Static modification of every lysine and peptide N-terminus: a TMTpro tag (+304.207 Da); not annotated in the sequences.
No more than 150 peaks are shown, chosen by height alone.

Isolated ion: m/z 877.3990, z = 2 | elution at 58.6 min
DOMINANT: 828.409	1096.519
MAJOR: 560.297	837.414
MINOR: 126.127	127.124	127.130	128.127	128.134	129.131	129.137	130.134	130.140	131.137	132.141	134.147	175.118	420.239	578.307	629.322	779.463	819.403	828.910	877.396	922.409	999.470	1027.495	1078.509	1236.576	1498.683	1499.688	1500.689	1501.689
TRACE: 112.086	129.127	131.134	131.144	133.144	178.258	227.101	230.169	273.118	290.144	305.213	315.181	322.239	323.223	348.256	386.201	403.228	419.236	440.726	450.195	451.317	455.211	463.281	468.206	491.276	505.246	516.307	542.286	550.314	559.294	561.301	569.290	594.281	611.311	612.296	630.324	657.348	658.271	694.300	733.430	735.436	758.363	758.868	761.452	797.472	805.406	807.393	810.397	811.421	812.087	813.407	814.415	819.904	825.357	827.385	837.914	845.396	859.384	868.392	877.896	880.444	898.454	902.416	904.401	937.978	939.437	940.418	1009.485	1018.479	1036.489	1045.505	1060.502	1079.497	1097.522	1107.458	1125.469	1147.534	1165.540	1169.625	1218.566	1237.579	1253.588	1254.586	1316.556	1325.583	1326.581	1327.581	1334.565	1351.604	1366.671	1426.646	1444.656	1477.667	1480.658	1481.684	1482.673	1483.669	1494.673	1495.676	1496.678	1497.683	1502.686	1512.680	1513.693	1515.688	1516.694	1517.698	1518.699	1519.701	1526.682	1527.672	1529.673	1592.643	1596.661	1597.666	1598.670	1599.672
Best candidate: DAS(+79.97)PPGSEPEIDR
Match probability: 0.99
Elemental formula: C64[13C]7H114N17[15N]2O30P
Monoisotopic mass: 1752.7892 Da
Intensity explained: 71%
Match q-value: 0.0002
Residues whose order the peaks leave open: P9-E10
Peaks accounted for: 828.409 precursor-H3PO4^2+, 1096.519 y10, 560.297 b3-H3PO4, 629.322 y5, 877.396 precursor^2+, 1236.576 y12-H3PO4, 420.239 b1, 127.130 tag reporter, 175.118 y1, 126.127 tag reporter, 131.137 tag reporter, 128.134 tag reporter, 134.147 tag reporter, 127.124 tag reporter, 129.131 tag reporter, 130.140 tag reporter, 1078.509 y10-H2O, 129.137 tag reporter, 130.134 tag reporter, 128.127 tag reporter, 132.141 tag reporter, 1027.495 b8-H3PO4, 828.910 precursor-H3PO4^2+ iso1, 999.470 y9, 902.416 y8, 491.276 b2, 1097.522 y10 iso1, 403.228 y3, 1165.540 y11-H3PO4, 131.144 tag reporter, 612.296 y5-NH3, 1079.497 y10-NH3, 657.348 b4-H3PO4, 305.213 whole tag, 868.392 precursor-H2O^2+, 227.101 internal-EP, 758.363 y6, 468.206 internal-PPGSE, 1237.579 y12-H3PO4 iso1, 1253.588 b10-H3PO4, 463.281 a2, 898.454 b7-H3PO4, 1334.565 y12, 561.301 b3-H3PO4 iso1, 273.118 y2-NH3, 455.211 internal-PEID, 845.396 y7, 290.144 y2, 611.311 y5-H2O, 386.201 y3-NH3, 811.421 b6-H3PO4, 1125.469 b8, 658.271 b3, 133.144 tag reporter, 1107.458 b8-H2O, 112.086 imm(R-NH3), 129.127 tag reporter, 630.324 y5 iso1, 131.134 tag reporter, 877.896 precursor^2+ iso1, 1366.671 b11-H3PO4, 827.385 y7-H2O

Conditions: TMT-labelled peptides enriched for phosphopeptides (pS/pT/pY), fractionated, analysed by LC-MS with a 180 min gradient. The digest was prepared with trypsin. Precursors were fragmented using HCD.